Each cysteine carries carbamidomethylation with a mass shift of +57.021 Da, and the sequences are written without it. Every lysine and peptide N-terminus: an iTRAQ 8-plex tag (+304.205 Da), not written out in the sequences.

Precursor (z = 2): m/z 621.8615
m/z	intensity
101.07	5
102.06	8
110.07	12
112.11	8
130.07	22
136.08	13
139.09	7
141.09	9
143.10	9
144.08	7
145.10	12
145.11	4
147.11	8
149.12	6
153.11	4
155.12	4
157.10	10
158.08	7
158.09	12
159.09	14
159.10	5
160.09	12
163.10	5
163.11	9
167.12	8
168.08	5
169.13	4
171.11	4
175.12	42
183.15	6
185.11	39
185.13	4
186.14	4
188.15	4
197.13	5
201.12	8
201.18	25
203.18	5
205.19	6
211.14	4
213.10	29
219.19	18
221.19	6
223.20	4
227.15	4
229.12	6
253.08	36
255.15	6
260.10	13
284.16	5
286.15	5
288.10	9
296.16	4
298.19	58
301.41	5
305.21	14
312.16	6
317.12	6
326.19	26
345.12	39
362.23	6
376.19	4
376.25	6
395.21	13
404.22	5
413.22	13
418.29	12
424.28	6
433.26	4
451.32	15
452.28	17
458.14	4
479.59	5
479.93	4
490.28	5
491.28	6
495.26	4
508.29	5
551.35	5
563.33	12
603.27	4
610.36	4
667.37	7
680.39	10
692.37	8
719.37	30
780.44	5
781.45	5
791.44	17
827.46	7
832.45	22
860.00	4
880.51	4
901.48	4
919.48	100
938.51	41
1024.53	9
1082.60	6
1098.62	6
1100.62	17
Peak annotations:
175.12,y1 +R
563.33,y4 +FLQ
692.37,y5 +E
791.44,y6 +V
452.28,b1 +F
551.35,b2 +V
680.39,b3 +E
827.46,b4 +F
158.09,y1-NH3
286.15,y2-NH3
424.28,a1
101.07,immonium Q
102.06,immonium E
Possible sequences: {"FVEFLQR": "90%"}
Theoretical neutral mass: 1241.7075 Da
Explained intensity: 13%
Bonds covered: 5 of 6
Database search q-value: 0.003
Species: Penaeus vannamei
Measured neutral mass: 1241.708 Da
Order not shown by the fragments: L5-Q6

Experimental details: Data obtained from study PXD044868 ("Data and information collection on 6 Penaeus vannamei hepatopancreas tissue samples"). The sample is from Penaeus vannamei. Proteolytic enzyme: trypsin. The mass spectrometer used for acquisition was Q Exactive HF.